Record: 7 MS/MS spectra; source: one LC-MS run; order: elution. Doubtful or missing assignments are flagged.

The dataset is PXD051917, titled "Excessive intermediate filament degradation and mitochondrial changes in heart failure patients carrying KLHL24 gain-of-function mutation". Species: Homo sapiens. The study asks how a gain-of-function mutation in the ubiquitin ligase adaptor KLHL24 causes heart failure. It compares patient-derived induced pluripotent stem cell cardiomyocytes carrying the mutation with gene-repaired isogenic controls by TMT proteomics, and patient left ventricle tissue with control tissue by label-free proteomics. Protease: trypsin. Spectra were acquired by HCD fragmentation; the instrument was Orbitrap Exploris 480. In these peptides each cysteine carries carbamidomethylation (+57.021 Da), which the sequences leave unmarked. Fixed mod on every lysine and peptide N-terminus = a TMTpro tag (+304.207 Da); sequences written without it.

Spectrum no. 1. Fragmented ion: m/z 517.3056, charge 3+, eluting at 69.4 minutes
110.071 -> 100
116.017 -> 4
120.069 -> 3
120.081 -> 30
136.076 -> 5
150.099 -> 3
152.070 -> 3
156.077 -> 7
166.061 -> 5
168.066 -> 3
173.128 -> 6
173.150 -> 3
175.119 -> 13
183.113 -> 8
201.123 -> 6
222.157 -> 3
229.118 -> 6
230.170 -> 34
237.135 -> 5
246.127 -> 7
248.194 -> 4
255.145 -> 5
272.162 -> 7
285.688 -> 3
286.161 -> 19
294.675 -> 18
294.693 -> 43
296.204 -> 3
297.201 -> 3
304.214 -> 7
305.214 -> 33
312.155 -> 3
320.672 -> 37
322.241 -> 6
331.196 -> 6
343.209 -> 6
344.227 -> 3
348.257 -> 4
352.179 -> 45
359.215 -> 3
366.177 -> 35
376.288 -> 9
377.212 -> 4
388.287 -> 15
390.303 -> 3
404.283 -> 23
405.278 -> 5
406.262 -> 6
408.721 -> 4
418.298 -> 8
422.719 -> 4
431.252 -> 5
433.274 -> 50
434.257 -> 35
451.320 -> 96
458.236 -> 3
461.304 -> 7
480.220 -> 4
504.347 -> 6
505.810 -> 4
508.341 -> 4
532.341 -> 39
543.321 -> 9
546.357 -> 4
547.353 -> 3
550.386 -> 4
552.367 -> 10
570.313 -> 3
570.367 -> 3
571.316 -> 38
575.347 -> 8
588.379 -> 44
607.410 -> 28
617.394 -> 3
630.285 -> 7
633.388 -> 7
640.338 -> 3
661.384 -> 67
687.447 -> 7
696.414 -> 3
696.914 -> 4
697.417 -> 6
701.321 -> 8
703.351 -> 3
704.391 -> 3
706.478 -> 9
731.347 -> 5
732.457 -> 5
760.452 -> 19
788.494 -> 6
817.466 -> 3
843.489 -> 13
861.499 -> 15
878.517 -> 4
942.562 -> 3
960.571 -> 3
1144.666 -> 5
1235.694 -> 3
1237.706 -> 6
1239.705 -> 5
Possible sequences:
1. EHCLVGVK (99%)
Monoisotopic mass: 1548.8943 Da; Explained intensity: 34%; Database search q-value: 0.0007
Ions assigned: 451.320 -> y1, 550.386 -> y2, 607.410 -> y3, 706.478 -> y4, 434.257 -> b1, 571.316 -> b2, 286.161 -> b2^2+, 731.347 -> b3, 366.177 -> b3^2+, 422.719 -> b4^2+, 406.262 -> a1, 543.321 -> a2, 703.351 -> a3, 110.071 -> imm(H), 305.214 -> whole tag
Another precursor seems to contribute: QVEVTVHK/3 at m/z 516.65, with 532.341 -> b2, 588.379 -> y2, 661.384 -> b3, 687.447 -> y3, 760.452 -> b4, 788.494 -> y4, 861.499 -> b5, 960.571 -> b6

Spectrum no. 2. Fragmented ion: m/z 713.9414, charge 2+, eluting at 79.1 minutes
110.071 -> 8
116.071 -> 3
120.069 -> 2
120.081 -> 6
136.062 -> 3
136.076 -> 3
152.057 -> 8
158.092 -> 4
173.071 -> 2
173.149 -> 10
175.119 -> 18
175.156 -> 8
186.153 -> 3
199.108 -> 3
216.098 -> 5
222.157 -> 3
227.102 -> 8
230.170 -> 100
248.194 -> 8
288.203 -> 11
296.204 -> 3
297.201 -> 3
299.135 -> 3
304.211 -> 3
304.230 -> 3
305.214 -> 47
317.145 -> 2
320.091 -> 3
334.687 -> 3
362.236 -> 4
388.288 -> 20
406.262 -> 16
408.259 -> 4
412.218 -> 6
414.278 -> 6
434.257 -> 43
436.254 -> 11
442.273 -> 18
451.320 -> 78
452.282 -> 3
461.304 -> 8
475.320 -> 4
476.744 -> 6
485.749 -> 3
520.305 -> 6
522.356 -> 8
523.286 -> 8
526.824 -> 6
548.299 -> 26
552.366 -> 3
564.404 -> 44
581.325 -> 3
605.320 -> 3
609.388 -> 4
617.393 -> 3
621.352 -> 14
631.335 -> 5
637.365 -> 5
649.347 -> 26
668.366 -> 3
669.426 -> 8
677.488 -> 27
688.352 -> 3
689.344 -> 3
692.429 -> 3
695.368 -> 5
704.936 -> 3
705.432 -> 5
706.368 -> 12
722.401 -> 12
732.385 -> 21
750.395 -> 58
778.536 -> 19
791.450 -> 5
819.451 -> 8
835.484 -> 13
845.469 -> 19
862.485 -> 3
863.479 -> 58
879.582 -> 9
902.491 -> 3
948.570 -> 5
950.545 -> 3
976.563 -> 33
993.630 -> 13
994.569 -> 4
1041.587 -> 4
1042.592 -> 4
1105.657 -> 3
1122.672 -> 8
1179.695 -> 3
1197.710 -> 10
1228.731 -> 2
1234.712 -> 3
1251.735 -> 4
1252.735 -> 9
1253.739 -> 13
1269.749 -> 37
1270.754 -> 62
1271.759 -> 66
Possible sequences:
1. ENTTLLK (99%)
Monoisotopic mass: 1425.8688 Da; Explained intensity: 48%; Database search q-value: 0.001
Ions assigned: 451.320 -> y1, 564.404 -> y2, 677.488 -> y3, 778.536 -> y4, 879.582 -> y5, 993.630 -> y6, 434.257 -> b1, 548.299 -> b2, 649.347 -> b3, 750.395 -> b4, 863.479 -> b5, 976.563 -> b6, 631.335 -> b3-18, 732.385 -> b4-18, 845.469 -> b5-18, 406.262 -> a1, 520.305 -> a2, 621.352 -> a3, 722.401 -> a4, 835.484 -> a5, 948.570 -> a6, 704.936 -> p-18^2+, 705.432 -> p-17^2+, 216.098 -> int NT, 299.135 -> int NTT-18, 317.145 -> int NTT, 305.214 -> whole tag

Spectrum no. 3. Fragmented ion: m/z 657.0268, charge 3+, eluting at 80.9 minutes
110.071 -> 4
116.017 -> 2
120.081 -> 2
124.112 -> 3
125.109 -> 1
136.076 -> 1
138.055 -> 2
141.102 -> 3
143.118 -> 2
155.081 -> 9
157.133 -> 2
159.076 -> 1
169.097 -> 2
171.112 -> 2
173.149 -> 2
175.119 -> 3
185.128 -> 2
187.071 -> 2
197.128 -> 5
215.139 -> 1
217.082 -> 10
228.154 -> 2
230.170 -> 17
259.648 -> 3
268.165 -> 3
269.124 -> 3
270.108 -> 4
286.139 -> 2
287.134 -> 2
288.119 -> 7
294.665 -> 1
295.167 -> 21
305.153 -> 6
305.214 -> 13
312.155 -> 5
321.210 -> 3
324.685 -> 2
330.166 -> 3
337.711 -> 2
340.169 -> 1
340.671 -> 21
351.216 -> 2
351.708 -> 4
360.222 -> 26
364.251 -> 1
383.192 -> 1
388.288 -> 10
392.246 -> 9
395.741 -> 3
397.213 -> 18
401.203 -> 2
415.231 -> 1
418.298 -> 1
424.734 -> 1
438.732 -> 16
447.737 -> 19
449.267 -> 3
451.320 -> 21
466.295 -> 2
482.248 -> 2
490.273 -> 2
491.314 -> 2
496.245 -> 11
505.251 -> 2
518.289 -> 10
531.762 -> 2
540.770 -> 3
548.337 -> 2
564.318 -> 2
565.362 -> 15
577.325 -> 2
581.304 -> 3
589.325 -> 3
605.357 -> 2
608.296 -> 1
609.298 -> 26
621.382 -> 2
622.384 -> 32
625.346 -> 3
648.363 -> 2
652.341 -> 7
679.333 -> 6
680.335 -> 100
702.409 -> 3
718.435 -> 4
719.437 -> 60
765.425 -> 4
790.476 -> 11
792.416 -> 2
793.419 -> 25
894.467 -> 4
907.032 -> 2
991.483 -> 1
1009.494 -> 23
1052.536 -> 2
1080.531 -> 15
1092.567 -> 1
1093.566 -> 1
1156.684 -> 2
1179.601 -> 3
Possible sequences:
1. SGCALTDAVAPGNK (99%)
Monoisotopic mass: 1968.0596 Da; Explained intensity: 67%; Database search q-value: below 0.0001
Ions assigned: 451.320 -> y1, 565.362 -> y2, 622.384 -> y3, 719.437 -> y4, 360.222 -> y4^2+, 790.476 -> y5, 395.741 -> y5^2+, 392.246 -> b1, 449.267 -> b2, 609.298 -> b3, 680.335 -> b4, 793.419 -> b5, 894.467 -> b6, 1009.494 -> b7, 1080.531 -> b8, 1179.601 -> b9, 548.337 -> y2-17, 605.357 -> y3-17, 702.409 -> y4-17, 351.708 -> y4-17^2+, 991.483 -> b7-18, 364.251 -> a1, 581.304 -> a3, 652.341 -> a4, 765.425 -> a5, 1052.536 -> a8, 141.102 -> int AP-28, 143.118 -> int AV-28, 155.081 -> int PG, 157.133 -> int AL-28, 159.076 -> int DA-28, 169.097 -> int AP, 171.112 -> int AV, 185.128 -> int AL, 187.071 -> int DA, 197.128 -> int LT-18, 215.139 -> int LT, 217.082 -> int TD, 268.165 -> int VAP, 269.124 -> int PGN, 270.108 -> int TDA-18, 286.139 -> int DAV, 288.119 -> int TDA, 312.155 -> int LTD-18, 330.166 -> int LTD, 401.203 -> int ALTD, 305.214 -> whole tag

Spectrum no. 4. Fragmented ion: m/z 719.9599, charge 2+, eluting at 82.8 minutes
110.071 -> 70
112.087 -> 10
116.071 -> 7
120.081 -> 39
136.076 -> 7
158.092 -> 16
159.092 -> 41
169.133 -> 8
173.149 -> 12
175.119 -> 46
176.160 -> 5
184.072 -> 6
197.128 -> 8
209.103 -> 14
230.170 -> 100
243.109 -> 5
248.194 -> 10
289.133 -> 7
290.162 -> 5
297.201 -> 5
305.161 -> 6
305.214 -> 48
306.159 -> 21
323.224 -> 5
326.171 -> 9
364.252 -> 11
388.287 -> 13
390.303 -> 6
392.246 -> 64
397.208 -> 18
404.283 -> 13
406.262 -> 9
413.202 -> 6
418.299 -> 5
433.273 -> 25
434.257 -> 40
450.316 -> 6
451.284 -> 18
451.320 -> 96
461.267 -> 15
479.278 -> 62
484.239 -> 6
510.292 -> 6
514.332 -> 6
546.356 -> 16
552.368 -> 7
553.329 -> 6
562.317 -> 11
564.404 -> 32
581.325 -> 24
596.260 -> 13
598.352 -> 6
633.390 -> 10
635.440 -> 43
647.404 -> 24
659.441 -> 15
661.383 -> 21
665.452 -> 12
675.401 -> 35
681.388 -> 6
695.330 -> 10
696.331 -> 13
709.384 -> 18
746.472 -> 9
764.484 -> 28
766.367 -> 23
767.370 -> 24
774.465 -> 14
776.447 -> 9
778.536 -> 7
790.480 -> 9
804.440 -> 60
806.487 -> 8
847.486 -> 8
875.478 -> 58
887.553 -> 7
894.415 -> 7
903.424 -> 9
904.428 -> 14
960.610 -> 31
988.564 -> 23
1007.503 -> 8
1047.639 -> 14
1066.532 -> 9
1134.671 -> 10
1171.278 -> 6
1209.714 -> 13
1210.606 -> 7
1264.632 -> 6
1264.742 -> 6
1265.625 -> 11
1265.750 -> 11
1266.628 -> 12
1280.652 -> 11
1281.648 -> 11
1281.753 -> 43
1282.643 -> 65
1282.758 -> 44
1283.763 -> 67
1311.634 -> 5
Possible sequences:
1. QEVIITK (90%)
Monoisotopic mass: 1437.9052 Da; Explained intensity: 14%; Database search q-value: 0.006
Ions assigned: 451.320 -> y1, 552.368 -> y2, 665.452 -> y3, 778.536 -> y4, 433.273 -> b1, 562.317 -> b2, 661.383 -> b3, 774.465 -> b4, 887.553 -> b5, 633.390 -> a3, 746.472 -> a4, 305.214 -> whole tag
Another precursor seems to contribute: SSPVEALK/2 at m/z 719.94, with 479.278 -> b2, 564.404 -> y2, 635.440 -> y3, 675.401 -> b4, 764.484 -> y4, 804.440 -> b5, 875.478 -> b6, 960.610 -> y6, 988.564 -> b7, 1047.639 -> y7

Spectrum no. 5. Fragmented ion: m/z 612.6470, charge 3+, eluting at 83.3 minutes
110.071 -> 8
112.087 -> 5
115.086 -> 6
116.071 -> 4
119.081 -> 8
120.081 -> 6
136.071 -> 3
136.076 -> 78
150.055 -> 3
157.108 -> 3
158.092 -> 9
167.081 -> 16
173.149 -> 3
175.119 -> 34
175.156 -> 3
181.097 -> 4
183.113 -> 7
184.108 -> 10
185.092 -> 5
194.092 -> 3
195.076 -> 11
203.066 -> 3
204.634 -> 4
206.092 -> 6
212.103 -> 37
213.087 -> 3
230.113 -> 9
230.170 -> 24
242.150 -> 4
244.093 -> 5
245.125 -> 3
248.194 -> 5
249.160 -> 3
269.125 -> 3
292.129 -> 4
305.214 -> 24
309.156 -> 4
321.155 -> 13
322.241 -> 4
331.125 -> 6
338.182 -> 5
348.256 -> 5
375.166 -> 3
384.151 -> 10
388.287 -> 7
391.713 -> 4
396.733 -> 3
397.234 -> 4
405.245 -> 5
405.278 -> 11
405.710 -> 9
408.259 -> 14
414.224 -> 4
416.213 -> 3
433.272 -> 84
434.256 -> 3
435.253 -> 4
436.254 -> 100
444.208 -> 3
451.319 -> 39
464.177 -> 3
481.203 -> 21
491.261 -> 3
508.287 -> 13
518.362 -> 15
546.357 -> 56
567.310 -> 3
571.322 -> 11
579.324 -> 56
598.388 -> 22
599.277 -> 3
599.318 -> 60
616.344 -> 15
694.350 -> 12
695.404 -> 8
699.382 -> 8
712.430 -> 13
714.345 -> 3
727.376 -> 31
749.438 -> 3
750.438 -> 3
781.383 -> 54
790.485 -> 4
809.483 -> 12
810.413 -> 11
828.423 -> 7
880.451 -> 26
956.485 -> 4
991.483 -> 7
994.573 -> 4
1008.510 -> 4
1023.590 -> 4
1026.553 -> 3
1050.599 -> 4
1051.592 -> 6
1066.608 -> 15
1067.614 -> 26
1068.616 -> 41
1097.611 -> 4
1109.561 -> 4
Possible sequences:
1. MYQTQVSDAGLYR (99%)
Monoisotopic mass: 1834.9208 Da; Explained intensity: 51%; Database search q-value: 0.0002
Ions assigned: 175.119 -> y1, 338.182 -> y2, 508.287 -> y4, 579.324 -> y5, 694.350 -> y6, 781.383 -> y7, 880.451 -> y8, 1008.510 -> y9, 1109.561 -> y10, 436.254 -> b1, 599.318 -> b2, 727.376 -> b3, 828.423 -> b4, 956.485 -> b5, 157.108 -> y1-18, 158.092 -> y1-17, 321.155 -> y2-17, 491.261 -> y4-17, 991.483 -> y9-17, 810.413 -> b4-18, 408.259 -> a1, 571.322 -> a2, 699.382 -> a3, 203.066 -> int SD, 212.103 -> int QT-18, 230.113 -> int QT, 242.150 -> int AGL, 244.093 -> int DAG, 292.129 -> int YQ, 331.125 -> int SDAG, 416.213 -> int TQVS, 112.087 -> imm(R-17), 136.076 -> imm(Y), 305.214 -> whole tag

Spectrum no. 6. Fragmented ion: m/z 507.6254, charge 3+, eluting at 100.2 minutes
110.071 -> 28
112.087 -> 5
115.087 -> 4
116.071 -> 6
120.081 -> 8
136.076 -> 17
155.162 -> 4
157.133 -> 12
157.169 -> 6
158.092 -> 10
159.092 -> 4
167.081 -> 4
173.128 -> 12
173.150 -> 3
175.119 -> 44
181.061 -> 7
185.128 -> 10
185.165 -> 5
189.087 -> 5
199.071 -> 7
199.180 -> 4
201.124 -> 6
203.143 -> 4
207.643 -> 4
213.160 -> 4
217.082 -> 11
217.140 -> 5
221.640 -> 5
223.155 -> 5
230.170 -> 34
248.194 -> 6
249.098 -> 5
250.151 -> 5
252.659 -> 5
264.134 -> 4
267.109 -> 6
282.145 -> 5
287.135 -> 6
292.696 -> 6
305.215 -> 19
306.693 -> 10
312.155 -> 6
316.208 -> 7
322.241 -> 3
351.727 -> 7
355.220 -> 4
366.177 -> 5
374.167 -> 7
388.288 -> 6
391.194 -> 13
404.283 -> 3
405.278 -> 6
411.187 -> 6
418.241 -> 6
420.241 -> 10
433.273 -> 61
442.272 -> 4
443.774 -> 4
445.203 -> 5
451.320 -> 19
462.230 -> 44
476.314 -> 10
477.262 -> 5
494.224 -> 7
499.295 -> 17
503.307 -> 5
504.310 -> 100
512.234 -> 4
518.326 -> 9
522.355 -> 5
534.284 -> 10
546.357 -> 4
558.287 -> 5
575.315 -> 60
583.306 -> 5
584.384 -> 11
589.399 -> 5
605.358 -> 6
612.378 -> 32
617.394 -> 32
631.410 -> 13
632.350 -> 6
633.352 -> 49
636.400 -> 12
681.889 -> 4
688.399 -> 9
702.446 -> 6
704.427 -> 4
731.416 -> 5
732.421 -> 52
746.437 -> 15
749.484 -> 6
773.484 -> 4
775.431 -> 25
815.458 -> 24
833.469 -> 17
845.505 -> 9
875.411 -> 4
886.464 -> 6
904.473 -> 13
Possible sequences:
1. QALESILASER (99%)
Monoisotopic mass: 1519.8531 Da; Explained intensity: 50%; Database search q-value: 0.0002
Ions assigned: 175.119 -> y1, 391.194 -> y3, 462.230 -> y4, 575.315 -> y5, 688.399 -> y6, 775.431 -> y7, 904.473 -> y8, 433.273 -> b1, 504.310 -> b2, 617.394 -> b3, 746.437 -> b4, 833.469 -> b5, 158.092 -> y1-17, 287.135 -> y2-17, 374.167 -> y3-17, 445.203 -> y4-17, 558.287 -> y5-17, 886.464 -> y8-18, 815.458 -> b5-18, 405.278 -> a1, 476.314 -> a2, 589.399 -> a3, 157.133 -> int AL-28, 173.128 -> int SI-28, 185.128 -> int AL, 189.087 -> int ES-28, 199.071 -> int ES-18, 201.124 -> int SI, 217.082 -> int ES, 112.087 -> imm(R-17), 305.215 -> whole tag

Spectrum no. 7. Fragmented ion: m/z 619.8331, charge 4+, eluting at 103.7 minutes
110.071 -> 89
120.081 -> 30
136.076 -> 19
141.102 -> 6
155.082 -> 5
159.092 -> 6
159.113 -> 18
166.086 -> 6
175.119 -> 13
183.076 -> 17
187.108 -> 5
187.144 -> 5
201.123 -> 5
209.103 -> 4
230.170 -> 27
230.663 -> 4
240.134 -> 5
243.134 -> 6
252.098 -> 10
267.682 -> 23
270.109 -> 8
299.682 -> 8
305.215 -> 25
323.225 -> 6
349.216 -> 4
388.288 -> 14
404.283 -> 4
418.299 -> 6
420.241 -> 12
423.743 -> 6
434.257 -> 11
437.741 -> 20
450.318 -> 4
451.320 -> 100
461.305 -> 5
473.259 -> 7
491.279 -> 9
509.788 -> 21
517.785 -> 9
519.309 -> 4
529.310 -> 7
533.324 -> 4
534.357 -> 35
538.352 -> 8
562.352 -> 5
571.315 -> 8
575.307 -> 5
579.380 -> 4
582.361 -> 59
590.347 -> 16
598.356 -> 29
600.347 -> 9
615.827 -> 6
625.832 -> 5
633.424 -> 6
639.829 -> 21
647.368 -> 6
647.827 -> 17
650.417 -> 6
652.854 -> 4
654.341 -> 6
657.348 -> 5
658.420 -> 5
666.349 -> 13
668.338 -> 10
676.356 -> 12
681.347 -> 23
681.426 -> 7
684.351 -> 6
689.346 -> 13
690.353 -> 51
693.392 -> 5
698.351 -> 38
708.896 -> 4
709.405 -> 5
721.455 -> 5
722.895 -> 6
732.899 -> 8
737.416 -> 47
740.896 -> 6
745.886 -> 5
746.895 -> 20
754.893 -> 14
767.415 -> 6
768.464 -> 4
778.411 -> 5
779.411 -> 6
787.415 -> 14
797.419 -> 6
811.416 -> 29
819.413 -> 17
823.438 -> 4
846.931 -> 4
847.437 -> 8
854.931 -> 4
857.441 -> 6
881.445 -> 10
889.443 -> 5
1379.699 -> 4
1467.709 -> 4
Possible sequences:
1. TIRPMDMETIEASVM[Oxidation]K (55%)
2. TIRPMDM[Oxidation]ETIEASVMK (25%)
3. TIRPM[Oxidation]DMETIEASVMK (15%)
Ions assigned for the leading candidate: 451.320 -> y1, 598.356 -> y2, 299.682 -> y2^2+, 349.216 -> y3^2+, 509.788 -> b6^2+, 575.307 -> b7^2+, 639.829 -> b8^2+, 1379.699 -> b9, 690.353 -> b9^2+, 746.895 -> b10^2+, 811.416 -> b11^2+, 846.931 -> b12^2+, 534.357 -> y2-64, 267.682 -> y2-64^2+, 633.424 -> y3-64, 658.420 -> b3-17, 681.347 -> b9-18^2+, 881.445 -> b13-18^2+, 305.215 -> whole tag, 847.437 -> b12^2+ isotope